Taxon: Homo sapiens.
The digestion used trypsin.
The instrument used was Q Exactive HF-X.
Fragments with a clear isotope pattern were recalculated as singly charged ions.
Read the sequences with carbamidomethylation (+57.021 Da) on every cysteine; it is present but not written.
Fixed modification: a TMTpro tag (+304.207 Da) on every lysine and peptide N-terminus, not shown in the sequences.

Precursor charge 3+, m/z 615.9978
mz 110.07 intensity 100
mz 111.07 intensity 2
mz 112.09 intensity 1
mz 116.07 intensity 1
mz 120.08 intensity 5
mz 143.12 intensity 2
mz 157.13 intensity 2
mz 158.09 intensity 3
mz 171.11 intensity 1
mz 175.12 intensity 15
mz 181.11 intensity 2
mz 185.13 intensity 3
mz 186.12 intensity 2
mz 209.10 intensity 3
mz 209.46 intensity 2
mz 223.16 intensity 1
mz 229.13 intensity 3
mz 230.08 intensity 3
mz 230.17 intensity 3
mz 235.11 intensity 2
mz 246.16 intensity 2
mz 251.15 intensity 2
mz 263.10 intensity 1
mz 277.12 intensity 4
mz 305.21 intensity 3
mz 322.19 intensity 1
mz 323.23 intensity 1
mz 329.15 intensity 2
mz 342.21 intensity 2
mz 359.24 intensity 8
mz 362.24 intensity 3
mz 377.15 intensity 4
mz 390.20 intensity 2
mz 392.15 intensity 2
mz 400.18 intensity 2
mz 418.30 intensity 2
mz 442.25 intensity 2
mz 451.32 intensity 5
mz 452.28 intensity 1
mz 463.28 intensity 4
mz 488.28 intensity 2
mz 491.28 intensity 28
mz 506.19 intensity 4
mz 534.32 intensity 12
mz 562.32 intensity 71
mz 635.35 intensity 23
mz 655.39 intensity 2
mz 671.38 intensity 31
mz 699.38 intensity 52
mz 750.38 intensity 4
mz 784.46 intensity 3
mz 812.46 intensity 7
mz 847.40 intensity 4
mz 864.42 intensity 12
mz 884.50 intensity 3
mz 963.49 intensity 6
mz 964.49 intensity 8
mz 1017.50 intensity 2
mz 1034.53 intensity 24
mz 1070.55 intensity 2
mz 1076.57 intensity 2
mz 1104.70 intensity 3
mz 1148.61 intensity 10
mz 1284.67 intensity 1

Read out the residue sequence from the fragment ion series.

The 3+ precursor at m/z 615.9978 corresponds to a neutral mass of 1844.972 Da.

y series from the C-terminal end, starting value H2O + H+ (19.018):
y1 175.12: +156.10 = R
y2 246.16: +71.04 = A
y3 359.24: +113.08 = L/I
y4 488.28: +129.04 = E
y5 635.35: +147.07 = F
y6 750.38: +115.03 = D
y7 864.42: +114.04 = N
y8 963.49: +99.07 = V
y9 1034.53: +71.04 = A
y11 1284.67: +250.14 = possibly H + L/I
Beyond the last y ion, up to the whole peptide (MH+): 561.31 = possibly A + W, or C(+57.02) + P, or E + Q, after taking off the terminal +304.21

b series, read from the N-terminus, starting from a proton (1.007):
b1 362.24: +361.23 = G with the terminal +304.21
b2 491.28: +129.04 = E
b3 562.32: +71.04 = A
b4 699.38: +137.06 = H
b5 812.46: +113.08 = L/I

Peptide match GEAHLAVNDFELAR; calc. mass 1844.971 Da. Note that the steps do not separate L from I.

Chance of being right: 0.99
Assignments: 110.07 is imm. H | 112.09 is imm. R-NH3 | 120.08 is imm. F | 143.12 is AV-CO internal | 157.13 is LA-CO internal | 158.09 is y1-NH3 | 171.11 is AV internal | 175.12 is y1 | 181.11 is AH-CO internal | 185.13 is LA internal | 209.10 is AH internal | 223.16 is HL-CO internal | 229.13 is y2-NH3 | 230.08 is ND internal | 235.11 is DF-CO internal | 246.16 is y2 | 251.15 is HL internal | 263.10 is DF internal | 277.12 is FE internal | 305.21 is tag ion | 322.19 is AHL internal | 329.15 is VND internal | 342.21 is y3-NH3 | 359.24 is y3 | 362.24 is b1 | 377.15 is NDF internal | 390.20 is FEL internal | 392.15 is DFE internal | 400.18 is AVND internal | 442.25 is b6++ | 463.28 is a2 | 488.28 is y4 | 491.28 is b2 | 506.19 is NDFE internal | 534.32 is a3 | 562.32 is b3 | 635.35 is y5 | 671.38 is a4 | 699.38 is b4 | 750.38 is y6 | 784.46 is a5 | 812.46 is b5 | 847.40 is y7-NH3 | 864.42 is y7 | 963.49 is y8 | 1017.50 is y9-NH3 | 1034.53 is y9 | 1284.67 is y11